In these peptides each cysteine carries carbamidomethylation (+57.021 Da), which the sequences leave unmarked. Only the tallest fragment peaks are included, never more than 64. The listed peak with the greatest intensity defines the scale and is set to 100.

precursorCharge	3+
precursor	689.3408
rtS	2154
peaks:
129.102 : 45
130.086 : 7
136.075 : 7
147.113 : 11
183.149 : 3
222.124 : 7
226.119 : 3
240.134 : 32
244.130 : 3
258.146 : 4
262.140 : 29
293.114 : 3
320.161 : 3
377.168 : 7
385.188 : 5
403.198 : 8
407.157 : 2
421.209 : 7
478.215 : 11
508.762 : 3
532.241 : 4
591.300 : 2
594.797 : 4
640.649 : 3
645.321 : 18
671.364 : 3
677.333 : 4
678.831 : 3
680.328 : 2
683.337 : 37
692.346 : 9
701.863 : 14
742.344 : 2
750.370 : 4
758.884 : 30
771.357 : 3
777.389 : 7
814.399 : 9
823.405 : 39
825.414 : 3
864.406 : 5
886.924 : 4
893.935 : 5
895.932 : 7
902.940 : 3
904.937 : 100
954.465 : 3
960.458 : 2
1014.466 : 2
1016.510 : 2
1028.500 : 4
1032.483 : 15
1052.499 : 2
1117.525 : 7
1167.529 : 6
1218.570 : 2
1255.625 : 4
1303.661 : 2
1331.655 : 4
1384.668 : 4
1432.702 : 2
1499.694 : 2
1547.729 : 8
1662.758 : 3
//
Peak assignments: y1 +K = 147.113; y2 +D = 262.140; y3 +D = 377.168; y4 +T = 478.215; y5 +L = 591.300; y6 +T = 692.346; y10 = 1032.483; y11++ +R = 594.797; y12++ +T = 645.321; y13++ +L = 701.863; y14++ +N = 758.884; y15++ +E = 823.405; y16++ +Y = 904.937; b2 +EK = 258.146; b3 +Y = 421.209; b16++ = 902.940; b17++ +D = 960.458; y1-H2O = 129.102; y1-NH3 = 130.086; y2-H2O = 244.130; y10-H2O = 1014.466; y14-NH3++ = 750.370; y15-H2O++ = 814.399; y16-H2O++ = 895.932; b2-H2O = 240.134; b3-H2O = 403.198; b4-H2O = 532.241; b8-H2O = 1016.510; b8-H2O++ = 508.762; b12-H2O++ = 678.831; b16-H2O++ = 893.935; prec-H2O+++ = 683.337; internal PAG = 226.119; internal YE = 293.114; internal YEN = 407.157; immonium Y = 136.075
Leading candidate: EKYENLTRPAGDTLTDDK
How sure: 99%
Competing matches: none
Error: +2.0 ppm
Share of listed intensity explained: 82%
Backbone bonds with an ion: 13 of 17
Residues whose order the peaks leave open: E1-K2, P9-D12

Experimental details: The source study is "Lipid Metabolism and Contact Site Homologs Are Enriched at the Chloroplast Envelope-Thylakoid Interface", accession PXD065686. Sample from Lathyrus oleraceus. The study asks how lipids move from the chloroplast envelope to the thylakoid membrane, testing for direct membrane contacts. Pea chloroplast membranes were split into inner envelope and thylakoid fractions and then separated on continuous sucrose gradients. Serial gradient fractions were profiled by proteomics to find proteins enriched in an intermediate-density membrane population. Recorded for this sample: material: chloroplast membrane fraction; extract: sucrose gradient membrane fraction, in-gel tryptic digest. Digest: trypsin. The measurements were made on Orbitrap Eclipse.